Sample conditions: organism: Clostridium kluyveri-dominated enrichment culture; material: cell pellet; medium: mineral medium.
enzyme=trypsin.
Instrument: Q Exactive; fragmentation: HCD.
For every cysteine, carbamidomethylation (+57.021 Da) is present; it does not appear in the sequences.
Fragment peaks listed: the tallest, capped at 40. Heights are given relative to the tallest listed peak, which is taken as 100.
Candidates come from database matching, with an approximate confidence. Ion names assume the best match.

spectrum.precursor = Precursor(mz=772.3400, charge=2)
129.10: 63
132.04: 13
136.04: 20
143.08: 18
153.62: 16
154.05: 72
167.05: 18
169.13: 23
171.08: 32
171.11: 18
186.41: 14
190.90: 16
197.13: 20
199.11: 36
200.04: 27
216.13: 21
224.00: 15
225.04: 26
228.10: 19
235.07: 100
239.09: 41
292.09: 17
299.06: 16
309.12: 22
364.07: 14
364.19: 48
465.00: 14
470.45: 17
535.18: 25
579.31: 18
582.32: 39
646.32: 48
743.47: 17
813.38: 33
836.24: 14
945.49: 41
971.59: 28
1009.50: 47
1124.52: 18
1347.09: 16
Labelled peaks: {"b2": 235.07, "y3": 364.19, "PVSM[Oxidation]SK internal": 646.32, "y9": 1009.50, "y7": 813.38, "b2-CH4SO": 171.08, "b5": 535.18, "b3-CH4SO": 228.10, "y5": 579.31, "y10": 1124.52, "b3": 292.09}
Best candidate: SM[Oxidation]GQDPVSM[Oxidation]SKPTF 0.99
PTMs: oxidation on M2 and oxidation on M9
Chemical formula: C64H102N16O24S2
Error: -2.6 ppm
Share of listed intensity explained: 36%
Bonds covered: 7 of 13
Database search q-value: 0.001
Observed mass: 1542.665 Da